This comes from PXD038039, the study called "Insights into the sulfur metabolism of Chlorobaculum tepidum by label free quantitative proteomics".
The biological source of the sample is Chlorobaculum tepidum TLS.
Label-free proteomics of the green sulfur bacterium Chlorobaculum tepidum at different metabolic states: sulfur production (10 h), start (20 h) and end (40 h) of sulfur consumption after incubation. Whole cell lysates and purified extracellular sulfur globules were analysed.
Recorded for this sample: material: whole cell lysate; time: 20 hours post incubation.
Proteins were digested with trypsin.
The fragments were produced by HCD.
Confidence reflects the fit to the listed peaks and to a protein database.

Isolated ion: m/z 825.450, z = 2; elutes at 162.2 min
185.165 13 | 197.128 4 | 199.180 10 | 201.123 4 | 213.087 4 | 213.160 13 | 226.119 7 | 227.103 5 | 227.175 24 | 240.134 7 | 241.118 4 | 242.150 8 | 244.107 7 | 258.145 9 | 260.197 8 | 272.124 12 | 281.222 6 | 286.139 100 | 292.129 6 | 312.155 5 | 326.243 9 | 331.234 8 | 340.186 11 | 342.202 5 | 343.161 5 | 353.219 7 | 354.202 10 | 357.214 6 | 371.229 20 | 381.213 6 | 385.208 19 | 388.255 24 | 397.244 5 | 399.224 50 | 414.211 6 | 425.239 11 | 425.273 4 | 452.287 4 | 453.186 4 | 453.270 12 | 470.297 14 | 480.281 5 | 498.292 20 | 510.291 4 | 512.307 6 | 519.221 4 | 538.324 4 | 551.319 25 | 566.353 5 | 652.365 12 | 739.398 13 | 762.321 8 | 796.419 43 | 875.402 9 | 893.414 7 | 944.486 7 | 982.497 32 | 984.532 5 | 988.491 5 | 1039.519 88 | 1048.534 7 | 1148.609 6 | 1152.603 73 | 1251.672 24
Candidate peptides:
- GDLLVLGWGSTYGAIK (prob. 99%)
Monoisotopic mass: 1648.8825 Da
Bonds covered: 12 of 15
Observed mass: 1648.885 Da
Residues whose order the peaks leave open: G1-L3, I15-K16
Assignments: 286.139 (b3); 1039.519 (y10); 1152.603 (y11); 399.224 (b4); 796.419 (y8); 982.497 (y9); 551.319 (y5); 388.255 (y4); 1251.672 (y12); 227.175 (int(LL)); 498.292 (b5); 371.229 (y4-NH3); 470.297 (a5); 213.160 (int(LV)); 185.165 (int(LV-CO)); 739.398 (y7); 652.365 (y6); 199.180 (int(LL-CO)); 326.243 (int(LLV)); 258.145 (a3); 331.234 (y3); 260.197 (y2); 242.150 (int(GAI)); 244.107 (int(GW)); 381.213 (b4-H2O); 292.129 (int(YGA)); 414.211 (int(LGWG)); 342.202 (int(DLL)); 480.281 (b5-H2O)